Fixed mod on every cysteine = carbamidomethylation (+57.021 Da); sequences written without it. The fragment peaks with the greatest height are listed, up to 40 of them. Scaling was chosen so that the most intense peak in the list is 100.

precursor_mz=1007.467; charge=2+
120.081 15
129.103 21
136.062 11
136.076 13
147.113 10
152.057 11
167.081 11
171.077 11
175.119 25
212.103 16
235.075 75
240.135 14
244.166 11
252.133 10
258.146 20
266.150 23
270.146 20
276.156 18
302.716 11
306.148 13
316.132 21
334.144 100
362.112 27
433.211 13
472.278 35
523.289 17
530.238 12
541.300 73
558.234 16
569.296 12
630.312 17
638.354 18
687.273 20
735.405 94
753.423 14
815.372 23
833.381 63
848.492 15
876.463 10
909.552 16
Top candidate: M[+15.9949]SVVNDSGVYLPPS[+79.9663]PVEK (very high)
Formula: C85H137N20O32PS | Calculated monoisotopic mass: 2012.9166 Da | Explained intensity: 74% | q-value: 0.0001
Labelled peaks:
mz,ion
147.113,y1+
276.156,y2+
472.278,y4+
833.381,y7+
235.075,b2+
334.144,b3+
433.211,b4+
129.103,y1-H2O+
258.146,y2-H2O+
541.300,y5-H3PO4+
638.354,y6-H3PO4+
735.405,y7-H3PO4+
815.372,y7-H2O+
848.492,y8-H3PO4+
171.077,b2-CH4SO+
270.146,b3-CH4SO+
316.132,b3-H2O+
306.148,a3+
362.112,int PPS[+79.9663]
558.234,int PPS[+79.9663]PV
687.273,int PPS[+79.9663]PVE
136.076,Imm-Y

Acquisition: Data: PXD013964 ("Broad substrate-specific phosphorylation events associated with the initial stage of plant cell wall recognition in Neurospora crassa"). Sample species: Neurospora crassa. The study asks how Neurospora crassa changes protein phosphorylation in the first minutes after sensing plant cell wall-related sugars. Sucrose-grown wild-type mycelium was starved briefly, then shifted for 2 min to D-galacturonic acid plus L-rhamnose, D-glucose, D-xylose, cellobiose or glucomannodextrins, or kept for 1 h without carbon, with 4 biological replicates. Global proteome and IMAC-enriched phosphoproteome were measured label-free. Proteolysis: trypsin. Data were collected on Q Exactive.